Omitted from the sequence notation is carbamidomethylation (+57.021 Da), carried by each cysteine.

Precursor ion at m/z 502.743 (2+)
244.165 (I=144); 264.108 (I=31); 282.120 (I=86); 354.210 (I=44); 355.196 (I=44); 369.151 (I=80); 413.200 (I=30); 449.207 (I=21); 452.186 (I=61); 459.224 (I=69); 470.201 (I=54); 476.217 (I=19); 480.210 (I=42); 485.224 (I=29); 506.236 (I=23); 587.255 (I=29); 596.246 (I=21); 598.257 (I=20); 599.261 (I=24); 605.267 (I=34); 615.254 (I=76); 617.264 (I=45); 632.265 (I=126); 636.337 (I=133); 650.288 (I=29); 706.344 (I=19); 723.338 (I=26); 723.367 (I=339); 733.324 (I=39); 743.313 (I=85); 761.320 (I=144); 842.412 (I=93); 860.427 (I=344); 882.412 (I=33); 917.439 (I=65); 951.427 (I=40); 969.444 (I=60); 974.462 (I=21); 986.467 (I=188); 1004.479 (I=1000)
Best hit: SGHSTYQPK (confidence 99%)
Calculated mass: 1003.4723 Da
Matched intensity: 77%
Bond coverage: 6 of 8
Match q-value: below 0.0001
Taxon: Caulobacter vibrioides
Measured neutral mass: 1003.471 Da
Fragment ions:
| m/z | ion |
|---|---|
| 244.165 | y2 |
| 636.337 | y5 |
| 723.367 | y6 |
| 860.427 | y7 |
| 917.439 | y8 |
| 459.224 | y8++ |
| 282.120 | b3 |
| 369.151 | b4 |
| 470.201 | b5 |
| 761.320 | b7 |
| 355.196 | y3-NH3 |
| 706.344 | y6-NH3 |
| 842.412 | y7-H2O |
| 264.108 | b3-H2O |
| 452.186 | b5-H2O |
| 615.254 | b6-H2O |
| 743.313 | b7-H2O |
| 733.324 | a7 |
| 1004.479 | parent |
| 480.210 | int(STYQ) |

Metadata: The sample is from Caulobacter vibrioides NA1000. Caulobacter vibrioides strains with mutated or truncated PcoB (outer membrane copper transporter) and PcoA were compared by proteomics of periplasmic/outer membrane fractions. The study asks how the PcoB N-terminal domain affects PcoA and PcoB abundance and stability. Protease: trypsin. Source instrument: timsTOF Pro.